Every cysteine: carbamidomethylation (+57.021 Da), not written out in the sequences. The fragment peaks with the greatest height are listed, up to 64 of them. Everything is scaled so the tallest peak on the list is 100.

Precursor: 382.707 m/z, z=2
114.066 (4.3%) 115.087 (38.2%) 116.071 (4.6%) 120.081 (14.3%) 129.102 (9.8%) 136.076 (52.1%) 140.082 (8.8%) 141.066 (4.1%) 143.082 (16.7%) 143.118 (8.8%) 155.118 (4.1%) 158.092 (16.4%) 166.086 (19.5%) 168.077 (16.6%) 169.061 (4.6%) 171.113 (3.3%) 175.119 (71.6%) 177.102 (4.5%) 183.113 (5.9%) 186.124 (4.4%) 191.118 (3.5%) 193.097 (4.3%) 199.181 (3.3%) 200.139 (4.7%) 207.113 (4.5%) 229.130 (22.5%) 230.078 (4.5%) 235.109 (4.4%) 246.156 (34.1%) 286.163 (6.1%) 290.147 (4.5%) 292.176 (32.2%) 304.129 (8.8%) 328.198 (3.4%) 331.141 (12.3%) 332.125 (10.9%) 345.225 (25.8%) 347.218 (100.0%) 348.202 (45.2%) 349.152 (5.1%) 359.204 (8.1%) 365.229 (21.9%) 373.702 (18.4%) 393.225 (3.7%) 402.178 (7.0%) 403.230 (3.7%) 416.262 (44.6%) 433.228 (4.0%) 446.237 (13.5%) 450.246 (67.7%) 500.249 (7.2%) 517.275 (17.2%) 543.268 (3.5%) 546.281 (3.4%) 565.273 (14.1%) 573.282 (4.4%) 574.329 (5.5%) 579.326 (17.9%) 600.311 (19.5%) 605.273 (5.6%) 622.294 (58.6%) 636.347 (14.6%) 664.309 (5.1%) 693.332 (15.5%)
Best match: QGYAVAR (99%)
Mods: none
Elemental formula: C33H53N11O10
Share of listed intensity explained: 36%
Bonds covered: 6 of 6
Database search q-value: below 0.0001
Organism: Mycobacterium tuberculosis
Neutral mass: 763.399 Da
Order not shown by the fragments: none
Assigned peaks: Imm-Y (136.076), a2 (158.092), b2-H2O (168.077), b2-NH3 (169.061), y1 (175.119), y2-NH3 (229.130), y2 (246.156), y3-NH3 (328.198), b3-H2O (331.141), b3-NH3 (332.125), y3 (345.225), b3 (349.152), prec-H2O 2+ (373.702), b4-H2O (402.178), y4 (416.262), y5 (579.326), y6 (636.347)
Probable co-eluting peptide: AAGDGFAR [z=2] - b2 (143.082), y3 (393.225), y4 (450.246), y5 (565.273), y6 (622.294), y7 (693.332)

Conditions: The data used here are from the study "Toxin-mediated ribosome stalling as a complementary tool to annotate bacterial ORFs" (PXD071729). Sample from Mycobacterium tuberculosis H37Rv. Digestion was done with trypsin. Data acquired on Orbitrap Eclipse.